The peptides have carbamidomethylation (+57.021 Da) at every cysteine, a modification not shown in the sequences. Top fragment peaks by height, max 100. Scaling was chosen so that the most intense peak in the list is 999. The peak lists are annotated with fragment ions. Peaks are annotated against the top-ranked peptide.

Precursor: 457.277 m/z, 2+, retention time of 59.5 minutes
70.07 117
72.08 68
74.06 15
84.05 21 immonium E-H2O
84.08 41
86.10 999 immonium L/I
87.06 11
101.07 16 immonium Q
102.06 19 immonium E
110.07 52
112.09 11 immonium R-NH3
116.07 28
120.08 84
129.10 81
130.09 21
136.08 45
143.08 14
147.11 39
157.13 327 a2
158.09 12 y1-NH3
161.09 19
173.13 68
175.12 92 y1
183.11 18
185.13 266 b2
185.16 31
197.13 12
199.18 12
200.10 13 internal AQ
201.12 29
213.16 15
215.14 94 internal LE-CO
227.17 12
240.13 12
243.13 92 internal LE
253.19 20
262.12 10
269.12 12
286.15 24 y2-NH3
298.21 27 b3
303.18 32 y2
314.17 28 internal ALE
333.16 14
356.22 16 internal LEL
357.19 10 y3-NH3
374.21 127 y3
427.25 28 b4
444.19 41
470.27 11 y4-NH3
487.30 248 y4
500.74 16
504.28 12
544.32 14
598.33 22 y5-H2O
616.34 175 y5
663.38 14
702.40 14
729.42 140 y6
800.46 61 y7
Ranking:
  LALELAQR (almost certain)
Modified residues: none; Share of listed intensity explained: 74%; Bonds covered: 7 of 7; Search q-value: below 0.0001; Neutral mass: 912.539 Da

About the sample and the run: Origin (species): Dicentrarchus labrax. Conditions of this sample: material: liver; time: 85 days of feeding. The proteins were cleaved with trypsin. Source instrument: Q Exactive.